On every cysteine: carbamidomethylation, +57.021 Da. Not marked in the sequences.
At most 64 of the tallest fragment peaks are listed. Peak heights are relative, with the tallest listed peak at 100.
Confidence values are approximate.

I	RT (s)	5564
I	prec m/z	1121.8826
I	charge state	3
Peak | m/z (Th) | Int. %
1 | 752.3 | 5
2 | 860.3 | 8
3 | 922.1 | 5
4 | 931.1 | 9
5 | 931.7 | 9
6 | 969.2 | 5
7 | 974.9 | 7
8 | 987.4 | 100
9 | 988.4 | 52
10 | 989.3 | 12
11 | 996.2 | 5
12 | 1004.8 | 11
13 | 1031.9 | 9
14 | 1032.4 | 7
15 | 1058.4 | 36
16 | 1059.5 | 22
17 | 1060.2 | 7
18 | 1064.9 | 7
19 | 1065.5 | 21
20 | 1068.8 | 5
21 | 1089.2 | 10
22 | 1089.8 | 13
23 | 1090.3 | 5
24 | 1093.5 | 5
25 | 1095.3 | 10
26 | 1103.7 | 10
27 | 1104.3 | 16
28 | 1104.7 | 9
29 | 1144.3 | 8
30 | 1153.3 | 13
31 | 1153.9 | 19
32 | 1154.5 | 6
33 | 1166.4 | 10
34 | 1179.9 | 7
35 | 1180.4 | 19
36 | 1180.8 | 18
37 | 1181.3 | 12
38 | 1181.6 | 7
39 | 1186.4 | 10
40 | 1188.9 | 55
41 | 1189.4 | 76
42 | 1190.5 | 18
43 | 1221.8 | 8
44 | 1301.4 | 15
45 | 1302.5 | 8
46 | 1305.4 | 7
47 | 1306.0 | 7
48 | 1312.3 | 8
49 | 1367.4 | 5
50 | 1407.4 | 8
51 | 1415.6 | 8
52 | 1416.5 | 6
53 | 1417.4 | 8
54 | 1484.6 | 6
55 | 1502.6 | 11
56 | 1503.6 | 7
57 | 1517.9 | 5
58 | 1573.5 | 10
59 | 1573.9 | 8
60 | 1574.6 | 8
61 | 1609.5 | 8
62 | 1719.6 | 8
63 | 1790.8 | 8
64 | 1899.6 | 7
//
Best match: AVPSDHFPAPFPNAEAAAASNN(+0.98)GAAPPDFSLIAK 80%
Measured neutral mass: 3362.626 Da
Ion assignments:
860.3  b17(2+)
931.1  b19(2+)
969.2  y9-H2O
974.9  b20(2+)
987.4  y9
988.4  y9 isotope
1031.9  b21(2+)
1058.4  y10
1059.5  y10 isotope
1089.8  b22(2+)
1144.3  b24-H2O(2+)
1153.9  b24(2+)
1166.4  b11
1179.9  b25-H2O(2+)
1186.4  y12
1189.4  b25(2+)
1221.8  y25(2+)
1301.4  y13
1302.5  y13 isotope
1305.4  y27(2+)
1415.6  y14
1416.5  y14 isotope
1484.6  y15-H2O
1502.6  y15
1503.6  y15 isotope
1573.5  y16
1719.6  b17
1790.8  b18

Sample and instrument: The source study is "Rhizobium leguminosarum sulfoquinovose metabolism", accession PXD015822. Organism(s): Rhizobium cf. leguminosarum. Recorded for this sample: material: whole cell lysate; treatment: sulfoquinovose. Protein cleavage by trypsin. Measured on LTQ Orbitrap Elite (CID). Fragment masses are of low resolution, good to about 0.5 m/z.